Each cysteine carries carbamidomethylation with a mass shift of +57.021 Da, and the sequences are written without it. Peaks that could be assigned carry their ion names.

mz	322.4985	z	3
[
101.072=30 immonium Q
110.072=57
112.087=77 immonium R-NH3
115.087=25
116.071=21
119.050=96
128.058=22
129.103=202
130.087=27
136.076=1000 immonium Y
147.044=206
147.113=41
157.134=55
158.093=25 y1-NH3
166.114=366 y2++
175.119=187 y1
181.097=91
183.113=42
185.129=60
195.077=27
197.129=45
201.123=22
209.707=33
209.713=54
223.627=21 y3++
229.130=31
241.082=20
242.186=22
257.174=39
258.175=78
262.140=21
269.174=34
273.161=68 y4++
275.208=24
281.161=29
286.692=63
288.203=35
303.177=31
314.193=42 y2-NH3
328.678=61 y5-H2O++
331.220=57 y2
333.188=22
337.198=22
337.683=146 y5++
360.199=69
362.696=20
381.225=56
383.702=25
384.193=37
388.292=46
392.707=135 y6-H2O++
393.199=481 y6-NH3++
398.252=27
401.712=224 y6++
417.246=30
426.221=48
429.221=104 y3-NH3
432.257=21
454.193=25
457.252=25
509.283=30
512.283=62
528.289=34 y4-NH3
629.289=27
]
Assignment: YQEVDRR (confidence 99%)
Chemical formula: C40H64N14O14
Theoretical neutral mass: 964.4726 Da
Mass error: +1.1 ppm
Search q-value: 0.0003
Precursor neutral mass: 964.474 Da

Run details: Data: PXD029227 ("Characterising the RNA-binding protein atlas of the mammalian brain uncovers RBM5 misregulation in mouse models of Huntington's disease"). The specimen is from Mus musculus. Sample conditions: material: brain hemisphere dissociated cells; genotype: wild type (R6/2 littermate); treatment: UV cross-linked (254 nm); extract: oligo(dT) pull-down of RNA-bound peptides; method: Q Exactive HF, C18 nanoLC, DDA. The protease here was trypsin. The fragmentation method was HCD.